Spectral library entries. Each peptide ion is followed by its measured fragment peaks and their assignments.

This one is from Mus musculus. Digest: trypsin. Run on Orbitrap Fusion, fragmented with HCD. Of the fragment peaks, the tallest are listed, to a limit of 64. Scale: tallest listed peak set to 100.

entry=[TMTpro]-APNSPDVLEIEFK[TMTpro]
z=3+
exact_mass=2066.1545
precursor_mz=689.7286
[102.055,9] [imm. E]
[120.081,14] [imm. F]
[136.076,21]
[173.493,21]
[173.503,69]
[185.093,8] [SP internal]
[197.129,7]
[213.088,35] [PD internal]
[215.139,14] [LE-CO internal]
[230.171,13]
[243.135,16] [LE internal]
[284.161,15]
[288.204,8]
[305.216,17] [cleaved tag]
[312.156,13] [PDV internal]
[337.694,15]
[363.711,9]
[376.253,48] [b1]
[388.289,10]
[418.300,9]
[434.729,40]
[439.183,23]
[443.735,18]
[451.322,100] [y1]
[452.285,11]
[470.264,10]
[476.773,9] [y5-NH3++]
[476.817,10]
[493.269,15]
[533.327,13]
[539.317,15]
[552.370,17]
[564.407,9]
[576.374,9]
[587.350,24] [b3]
[598.391,59] [y2]
[611.352,9]
[632.396,15]
[656.373,11] [b4-H2O]
[661.461,11]
[670.854,9]
[674.382,76] [b4]
[679.329,12]
[680.430,9]
[687.403,10]
[706.878,9]
[709.424,9] [y3-H2O]
[727.434,42] [y3]
[739.415,10]
[745.483,13]
[751.401,42]
[767.431,20]
[794.357,9]
[828.910,13]
[840.519,24] [y4]
[860.901,10]
[886.462,70] [b6]
[933.489,14]
[969.558,13] [y5]
[985.530,28] [b7]
[1041.414,9]
[1046.576,11]
[1139.471,17]
[1227.656,12] [b9]
Probability correct: 0.99

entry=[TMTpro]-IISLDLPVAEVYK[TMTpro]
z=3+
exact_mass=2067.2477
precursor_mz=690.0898
[102.055,2] [imm. E]
[106.622,2]
[116.071,2]
[120.081,4]
[136.076,7] [imm. Y]
[169.134,23] [PV-CO internal]
[171.113,3] [VA internal]
[173.501,19]
[197.129,19] [PV internal]
[201.087,7] [AE internal]
[201.124,5] [IS internal]
[229.119,5] [LD internal]
[230.171,5]
[268.166,20] [PVA internal]
[293.698,2]
[300.156,4] [VAE internal]
[305.215,5] [cleaved tag]
[316.151,5] [SLD internal]
[357.249,5]
[366.254,2]
[369.214,4]
[373.741,6]
[388.288,2]
[390.305,6] [a1]
[397.209,13] [PVAE internal]
[418.300,22] [b1]
[423.768,6]
[451.286,2]
[451.322,48] [y1]
[476.661,2]
[480.310,7]
[489.337,7]
[504.311,3]
[522.360,3]
[528.837,11]
[531.385,17] [b2]
[552.369,2]
[599.396,2]
[600.405,7] [b3-H2O]
[613.383,2]
[614.385,61] [y2]
[618.416,14] [b3]
[649.425,4]
[685.426,2]
[700.473,2]
[713.455,14] [y3]
[731.501,9] [b4]
[746.476,6]
[819.458,7]
[824.486,2] [y4-H2O]
[842.497,10] [y4]
[845.524,3]
[846.529,100] [b5]
[913.534,11] [y5]
[931.618,5] [a6]
[941.602,3] [b6-H2O]
[959.613,70] [b6]
[992.589,2]
[1002.580,3]
[1003.590,3]
[1012.601,2] [y6]
[1109.655,2] [y7]
[1155.733,3] [b8]
[1184.578,3]
Probability correct: 0.99

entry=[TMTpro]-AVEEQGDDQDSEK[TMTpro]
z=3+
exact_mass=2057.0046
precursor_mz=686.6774
[102.055,20] [imm. E]
[104.310,7]
[110.072,12]
[113.147,7]
[113.801,7]
[119.006,8]
[119.930,9]
[120.081,20]
[120.327,8]
[122.075,10]
[123.566,8]
[149.508,12]
[149.526,14]
[149.536,15]
[149.545,33]
[149.554,48]
[149.565,100]
[149.575,50]
[149.584,32]
[149.594,13]
[149.603,8]
[149.612,13]
[149.621,12]
[149.630,9]
[155.734,11]
[173.498,31]
[200.851,12]
[203.271,10]
[229.093,11]
[229.527,10]
[237.906,11]
[240.098,24]
[244.093,30] [DQ internal]
[305.216,17] [cleaved tag]
[376.253,45] [b1]
[392.866,13]
[424.240,12]
[451.322,90] [y1]
[475.322,92] [b2]
[580.365,41] [y2]
[604.365,90] [b3]
[657.305,13]
[667.397,56] [y3]
[705.410,13] [a4]
[733.409,67] [b4]
[764.408,19] [y4-H2O]
[782.424,49] [y4]
[801.518,15]
[861.468,26] [b5]
[959.041,15]
[1033.519,24] [b7]
[1213.578,13]
Probability correct: 0.99

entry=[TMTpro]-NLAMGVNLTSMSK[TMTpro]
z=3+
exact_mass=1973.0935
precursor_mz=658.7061
[102.055,21]
[104.053,12] [imm. M]
[120.081,12]
[138.055,13]
[159.092,26]
[173.497,35]
[175.119,18]
[219.080,11]
[228.135,10]
[230.171,15]
[302.194,9]
[305.215,17] [cleaved tag]
[367.714,11]
[369.711,8] [y4-H2O++]
[396.225,25]
[419.259,9] [b1]
[443.263,8]
[445.760,12]
[450.317,8]
[451.321,84] [y1]
[452.284,28]
[456.228,9]
[460.289,22]
[512.769,8]
[519.348,9]
[532.343,17] [b2]
[538.354,63] [y2]
[539.317,11]
[548.375,44]
[552.370,31]
[559.322,13]
[559.359,12]
[602.384,16]
[603.381,60] [b3]
[620.396,28]
[647.406,11]
[653.361,31]
[660.406,40]
[669.395,26] [y3]
[692.428,22]
[731.444,46]
[733.481,51]
[734.421,34] [b4]
[754.407,9]
[756.427,61] [y4]
[782.404,47]
[790.440,9]
[791.443,97] [b5]
[794.443,17]
[814.480,31]
[832.549,17]
[857.476,22] [y5]
[862.523,9]
[878.477,11]
[883.452,13]
[885.518,41]
[890.512,32] [b6]
[911.446,100]
[947.576,17]
[949.513,12]
[998.603,8]
[1004.555,35] [b7]
[1024.530,10]
[1105.644,13]
Probability correct: 0.99